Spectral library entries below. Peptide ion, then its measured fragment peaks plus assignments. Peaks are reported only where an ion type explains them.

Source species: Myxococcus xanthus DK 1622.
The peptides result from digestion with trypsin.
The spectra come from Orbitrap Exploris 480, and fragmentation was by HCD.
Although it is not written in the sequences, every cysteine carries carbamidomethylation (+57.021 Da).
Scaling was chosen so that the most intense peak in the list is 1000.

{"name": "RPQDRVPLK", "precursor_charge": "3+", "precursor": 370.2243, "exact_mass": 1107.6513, "peak_list": [[254.162, 82, "b2"], [260.197, 35, "y2"], [306.713, 55, "y5^2+"], [327.178, 460, "b5^2+"], [357.252, 45, "y3"], [364.549, 50, "precursor-17^3+"], [368.199, 67, "b6-17^2+"], [376.712, 762, "b6^2+"], [425.239, 233, "b7^2+"], [473.269, 39, "b8-17^2+"], [481.781, 1000, "b8^2+"], [596.320, 35, "int PQDRV"], [636.324, 36, "b5-17"], [735.397, 64, "b6-17"]]}
Match probability: 99%

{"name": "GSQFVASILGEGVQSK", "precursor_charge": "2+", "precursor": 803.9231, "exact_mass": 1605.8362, "peak_list": [[255.110, 105, "b3-18"], [273.120, 230, "b3"], [344.195, 68, "y3-18"], [362.203, 174, "y3"], [392.193, 124, "a4"], [405.214, 116, "int FVAS"], [420.188, 303, "b4"], [491.265, 106, "a5"], [518.294, 245, "y5"], [519.254, 137, "b5"], [572.283, 57, "b6-18"], [590.293, 69, "b6"], [647.332, 109, "y6"], [659.316, 84, "b7-18"], [677.328, 61, "b7"], [704.358, 677, "y7"], [772.398, 99, "b8-18"], [817.441, 623, "y8"], [930.524, 222, "y9"], [1017.557, 564, "y10"], [1070.590, 63, "y11-18"], [1088.594, 1000, "y11"], [1187.660, 319, "y12"], [1334.737, 203, "y13"]]}
Match probability: 99%

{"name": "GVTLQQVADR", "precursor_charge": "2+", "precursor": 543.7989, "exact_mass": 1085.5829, "peak_list": [[258.145, 503, "b3"], [343.199, 213, "int TLQ"], [349.685, 170, "y6-18^2+"], [361.180, 250, "y3"], [460.252, 255, "y4"], [534.798, 198, "precursor-18^2+"], [588.310, 464, "y5"], [699.347, 236, "y6-17"], [716.370, 1000, "y6"], [829.456, 410, "y7"], [930.500, 747, "y8"]]}
Match probability: 99%

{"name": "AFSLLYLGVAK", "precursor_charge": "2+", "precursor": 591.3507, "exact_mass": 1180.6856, "peak_list": [[288.134, 276, "b3-18"], [306.146, 434, "b3"], [374.239, 412, "y4"], [401.217, 210, "b4-18"], [487.320, 205, "y5"], [650.385, 786, "y6"], [763.472, 825, "y7"], [876.557, 381, "y8"], [963.591, 1000, "y9"]]}
Match probability: 99%